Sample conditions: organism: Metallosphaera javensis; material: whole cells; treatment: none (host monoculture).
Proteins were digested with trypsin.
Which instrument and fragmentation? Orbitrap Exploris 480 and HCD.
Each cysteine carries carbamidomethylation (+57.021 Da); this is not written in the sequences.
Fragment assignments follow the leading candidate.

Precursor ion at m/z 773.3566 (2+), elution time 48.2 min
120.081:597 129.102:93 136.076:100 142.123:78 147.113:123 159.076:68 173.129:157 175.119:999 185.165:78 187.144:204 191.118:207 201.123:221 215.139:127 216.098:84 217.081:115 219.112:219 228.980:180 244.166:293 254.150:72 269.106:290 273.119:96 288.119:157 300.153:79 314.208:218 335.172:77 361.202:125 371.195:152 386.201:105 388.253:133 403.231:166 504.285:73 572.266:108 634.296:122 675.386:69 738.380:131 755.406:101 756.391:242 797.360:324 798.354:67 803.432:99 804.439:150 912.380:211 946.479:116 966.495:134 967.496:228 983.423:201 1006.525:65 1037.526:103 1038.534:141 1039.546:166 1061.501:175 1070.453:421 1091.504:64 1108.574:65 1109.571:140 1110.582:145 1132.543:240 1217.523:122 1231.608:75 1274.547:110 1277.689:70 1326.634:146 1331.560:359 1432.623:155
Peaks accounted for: 175.119 = y1 +R; 361.202 = y2 +W; 634.296 = y5 +GSE; 797.360 = y6 +Y; 912.380 = y7 +D; 983.423 = y8 +A; 1070.453 = y9 +S; 1217.523 = y10 +F; 1274.547 = y11 +G; 1331.560 = y12 +G; 1432.623 = y13 +T; 215.139 = b2 +IT; 254.150 = b3-18; 187.144 = a2; 244.166 = a3; 159.076 = int. TG; 216.098 = int. TGG; 217.081 = int. SE; 120.081 = F immonium; 136.076 = Y immonium
Ranked matches:
#1 ITGGFSADYGSEWR (prob. 0.90)
Formula: C69H96N18O23
Monoisotopic mass: 1544.6896 Da
Error: +5.9 ppm
Bond coverage: 11 of 13
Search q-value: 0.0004
Order taken from the database: G10-E12